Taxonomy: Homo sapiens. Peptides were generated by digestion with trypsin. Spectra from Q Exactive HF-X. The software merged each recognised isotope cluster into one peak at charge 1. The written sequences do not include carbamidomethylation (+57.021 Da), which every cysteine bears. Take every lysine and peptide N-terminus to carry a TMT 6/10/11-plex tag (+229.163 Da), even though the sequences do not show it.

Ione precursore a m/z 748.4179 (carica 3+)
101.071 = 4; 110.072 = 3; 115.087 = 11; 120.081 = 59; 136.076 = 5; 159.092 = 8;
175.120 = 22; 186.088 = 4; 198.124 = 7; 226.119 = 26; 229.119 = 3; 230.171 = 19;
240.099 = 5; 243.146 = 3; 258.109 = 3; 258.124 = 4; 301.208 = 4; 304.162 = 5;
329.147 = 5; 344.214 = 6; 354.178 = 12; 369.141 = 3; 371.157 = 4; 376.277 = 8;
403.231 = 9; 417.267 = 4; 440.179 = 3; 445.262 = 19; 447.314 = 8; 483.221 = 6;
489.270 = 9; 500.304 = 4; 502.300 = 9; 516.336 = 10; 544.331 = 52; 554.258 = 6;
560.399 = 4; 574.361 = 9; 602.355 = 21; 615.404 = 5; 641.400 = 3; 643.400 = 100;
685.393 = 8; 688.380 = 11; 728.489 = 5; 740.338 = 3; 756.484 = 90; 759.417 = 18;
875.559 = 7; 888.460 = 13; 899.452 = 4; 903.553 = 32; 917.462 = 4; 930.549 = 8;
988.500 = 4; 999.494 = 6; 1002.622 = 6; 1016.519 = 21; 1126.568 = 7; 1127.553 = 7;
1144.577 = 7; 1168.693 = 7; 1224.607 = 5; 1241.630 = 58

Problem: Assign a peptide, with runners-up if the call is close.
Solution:
#1 NTVVLFVPQQEAWVVER | 99%

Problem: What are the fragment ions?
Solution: 643.40 b4; 756.48 b5; 120.08 F immonium; 1241.63 y10; 544.33 b3; 903.55 b6; 226.12 internal-PQ; 175.12 y1; 1016.52 y8; 445.26 b2; 230.17 tag ion; 759.42 y6; 888.46 y7; 354.18 internal-PQQ; 688.38 y5; 516.34 a3; 502.30 y4; 403.23 y3; 159.09 W immonium; 198.12 internal-PQ-CO; 1127.55 y9-NH3; 1144.58 y9; 875.56 a6; 1126.57 y9-H2O; 344.21 b1; 483.22 internal-PQQE; 1002.62 b7; 554.26 internal-PQQEA; 999.49 y8-NH3; 1224.61 y10-NH3; 329.15 internal-QEA; 304.16 y2; 728.49 a5; 615.40 a4; 240.10 internal-QE-H2O; 101.07 Q immonium; 258.12 internal-AW; 417.27 a2; 740.34 internal-PQQEAW; 258.11 internal-QE; 229.12 internal-VE

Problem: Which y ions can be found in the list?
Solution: y1, y2, y3, y4, y5, y6, y7, y8, y9 and y10.

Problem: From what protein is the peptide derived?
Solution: Stomatin-like protein 2, mitochondrial (STOML2, Q9UJZ1), residues 35 to 51.

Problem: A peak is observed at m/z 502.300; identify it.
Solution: The identity of the m/z 502.300 peak is y4: the last 4 residues (VVER), charge 1+.

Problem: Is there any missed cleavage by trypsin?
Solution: No site was missed.